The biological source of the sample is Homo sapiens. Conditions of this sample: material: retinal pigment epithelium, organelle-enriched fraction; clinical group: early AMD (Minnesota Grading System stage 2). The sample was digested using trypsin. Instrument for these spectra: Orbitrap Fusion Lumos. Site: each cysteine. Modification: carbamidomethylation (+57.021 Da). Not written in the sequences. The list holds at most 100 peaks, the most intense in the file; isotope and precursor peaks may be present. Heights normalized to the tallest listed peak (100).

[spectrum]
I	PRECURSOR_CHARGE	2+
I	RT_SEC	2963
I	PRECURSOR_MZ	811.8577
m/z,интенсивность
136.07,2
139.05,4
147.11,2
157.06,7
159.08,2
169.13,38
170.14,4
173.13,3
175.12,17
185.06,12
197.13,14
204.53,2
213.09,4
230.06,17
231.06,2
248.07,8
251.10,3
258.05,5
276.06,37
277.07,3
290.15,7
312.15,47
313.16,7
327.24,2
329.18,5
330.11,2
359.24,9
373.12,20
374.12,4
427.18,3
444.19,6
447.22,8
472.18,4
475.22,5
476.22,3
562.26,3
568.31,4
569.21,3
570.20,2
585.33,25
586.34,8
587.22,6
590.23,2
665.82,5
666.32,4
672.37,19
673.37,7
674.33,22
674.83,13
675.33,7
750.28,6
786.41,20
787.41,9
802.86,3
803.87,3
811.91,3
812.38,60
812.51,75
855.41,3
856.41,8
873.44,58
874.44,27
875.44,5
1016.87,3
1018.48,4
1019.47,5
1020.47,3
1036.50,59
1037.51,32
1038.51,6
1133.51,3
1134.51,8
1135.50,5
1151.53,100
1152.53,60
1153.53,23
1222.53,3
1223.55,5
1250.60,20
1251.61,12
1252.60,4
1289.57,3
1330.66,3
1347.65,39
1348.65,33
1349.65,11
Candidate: CDPVDYSNSPEALR - 0.99
Modified residues: only the fixed ones
Chemical formula: C67H103N19O26S
Calculated monoisotopic mass: 1621.7042 Da
Mass error: -2.1 ppm
Matched intensity: 77%
Cleavages seen: 10 of 13
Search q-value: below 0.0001
Protein: Very long chain fatty acid elongase 1 (ELOVL1, Q9BW60)
Protein's organism: Homo sapiens
Precursor neutral mass: 1621.701 Da
Order taken from the database: C1-D2, P10-E11, A12-L13
Identified fragments: immonium Y at 136.07; int. PV-CO at 169.13; int. PV-CO iso1 at 170.14; y1 at 175.12; int. PV at 197.13; int. DP at 213.09; a2 at 248.07; int. YS at 251.10; b2-H2O at 258.05; b2 at 276.06; b2 iso1 at 277.07; int. DPV at 312.15; int. DPV iso1 at 313.16; y3 at 359.24; b3 at 373.12; b3 iso1 at 374.12; a4 at 444.19; b4 at 472.18; int. PVDY at 475.22; int. PVDY iso1 at 476.22; y5-NH3 at 568.31; y5 at 585.33; y5 iso1 at 586.34; b5 at 587.22; y12-NH3++ at 665.82; y12-NH3++ iso1 at 666.32; y6 at 672.37; y6 iso1 at 673.37; y12++ at 674.33; y12++ iso1 at 674.83; y12++ iso2 at 675.33; b6 at 750.28; y7 at 786.41; y7 iso1 at 787.41; p-H2O++ at 802.86; y8-NH3 at 856.41; y8 at 873.44; y8 iso1 at 874.44; y9 at 1036.50; y9 iso1 at 1037.51; y9 iso2 at 1038.51; y10-H2O at 1133.51; y10-NH3 at 1134.51; y10 at 1151.53; y10 iso1 at 1152.53; y10 iso2 at 1153.53; y11 at 1250.60; y11 iso1 at 1251.61; y11 iso2 at 1252.60; y12 at 1347.65; y12 iso1 at 1348.65; y12 iso2 at 1349.65